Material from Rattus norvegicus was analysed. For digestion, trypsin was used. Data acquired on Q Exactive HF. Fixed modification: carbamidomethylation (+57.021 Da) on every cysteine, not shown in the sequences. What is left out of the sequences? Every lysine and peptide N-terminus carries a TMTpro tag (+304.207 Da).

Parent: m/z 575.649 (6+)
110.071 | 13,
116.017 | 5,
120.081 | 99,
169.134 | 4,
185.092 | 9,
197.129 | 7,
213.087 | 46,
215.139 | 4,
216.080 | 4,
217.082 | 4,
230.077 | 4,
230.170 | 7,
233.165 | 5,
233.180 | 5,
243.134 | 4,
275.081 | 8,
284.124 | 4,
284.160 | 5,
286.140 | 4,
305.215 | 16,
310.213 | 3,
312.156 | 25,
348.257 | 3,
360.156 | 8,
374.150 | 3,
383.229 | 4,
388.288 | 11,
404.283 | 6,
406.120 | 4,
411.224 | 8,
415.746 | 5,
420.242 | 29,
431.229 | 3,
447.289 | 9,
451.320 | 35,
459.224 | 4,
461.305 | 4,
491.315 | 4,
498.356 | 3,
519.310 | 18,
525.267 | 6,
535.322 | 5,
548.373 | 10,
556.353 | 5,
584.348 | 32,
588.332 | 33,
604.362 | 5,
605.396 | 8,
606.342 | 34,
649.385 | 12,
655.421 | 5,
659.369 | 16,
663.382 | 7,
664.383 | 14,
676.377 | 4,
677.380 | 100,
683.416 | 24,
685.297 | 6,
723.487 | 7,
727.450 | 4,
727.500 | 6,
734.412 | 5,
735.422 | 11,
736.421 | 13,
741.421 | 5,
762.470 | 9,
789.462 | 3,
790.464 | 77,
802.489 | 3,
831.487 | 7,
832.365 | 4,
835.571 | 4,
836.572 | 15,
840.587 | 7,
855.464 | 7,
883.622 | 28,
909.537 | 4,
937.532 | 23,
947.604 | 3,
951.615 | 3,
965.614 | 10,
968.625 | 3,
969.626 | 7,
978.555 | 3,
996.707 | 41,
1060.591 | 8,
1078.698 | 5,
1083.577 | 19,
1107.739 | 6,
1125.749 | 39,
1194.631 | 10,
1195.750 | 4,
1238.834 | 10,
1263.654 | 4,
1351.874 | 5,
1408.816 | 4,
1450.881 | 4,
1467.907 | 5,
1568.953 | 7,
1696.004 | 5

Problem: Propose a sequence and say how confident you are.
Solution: DVSALFPDVVNCMQTDNLELKK - 99%

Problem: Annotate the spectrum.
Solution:
120.081  F immonium
185.092  int PD-CO
213.087  int PD
215.139  int LE-CO
217.082  int TD
230.077  int DN
243.134  int LE
275.081  int NC
305.215  intact tag
312.156  int PDV
360.156  int FPD
374.150  int VNC
406.120  int NCM
411.224  int PDVV
420.242  b1
451.320  y1
459.224  int FPDV
491.315  a2
519.310  b2
525.267  int PDVVN
588.332  b3-H2O
606.342  b3
649.385  a4
659.369  b4-H2O
677.380  b4
685.297  int PDVVNC
762.470  a5
790.464  b5
883.622  y2
909.537  a6
937.532  b6
996.707  y3
1107.739  y4-H2O
1125.749  y4
1238.834  y5
1450.881  y7-NH3
1467.907  y7
1568.953  y8

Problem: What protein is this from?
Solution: AP-1 complex subunit beta-1 (Ap1b1, P52303), residues 46 to 67.

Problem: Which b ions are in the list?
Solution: b1, b2, b3, b4, b5 and b6.

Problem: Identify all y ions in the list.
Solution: y1, y2, y3, y4, y5, y7 and y8.